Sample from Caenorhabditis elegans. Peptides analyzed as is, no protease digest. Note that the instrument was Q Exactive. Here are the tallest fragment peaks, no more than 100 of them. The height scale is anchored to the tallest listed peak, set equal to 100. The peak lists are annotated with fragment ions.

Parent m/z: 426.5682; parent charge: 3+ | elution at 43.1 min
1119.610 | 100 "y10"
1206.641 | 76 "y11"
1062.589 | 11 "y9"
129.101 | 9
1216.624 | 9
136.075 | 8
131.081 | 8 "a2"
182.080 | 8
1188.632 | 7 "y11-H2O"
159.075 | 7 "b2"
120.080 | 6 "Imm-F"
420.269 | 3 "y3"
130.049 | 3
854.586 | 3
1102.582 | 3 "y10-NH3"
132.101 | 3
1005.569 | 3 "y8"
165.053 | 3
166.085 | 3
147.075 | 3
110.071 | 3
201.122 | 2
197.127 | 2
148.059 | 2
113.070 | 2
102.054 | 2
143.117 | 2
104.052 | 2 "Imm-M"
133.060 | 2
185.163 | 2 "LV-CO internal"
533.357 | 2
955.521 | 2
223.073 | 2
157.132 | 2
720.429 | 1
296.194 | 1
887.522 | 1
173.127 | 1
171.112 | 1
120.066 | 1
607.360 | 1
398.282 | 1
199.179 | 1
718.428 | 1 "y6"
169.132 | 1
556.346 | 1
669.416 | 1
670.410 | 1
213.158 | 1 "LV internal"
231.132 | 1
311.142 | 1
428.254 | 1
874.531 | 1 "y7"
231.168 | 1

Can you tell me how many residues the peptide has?
It has 12 residues.

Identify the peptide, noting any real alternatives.
- ASGGMRNALVRF-[-0.9840] 0.99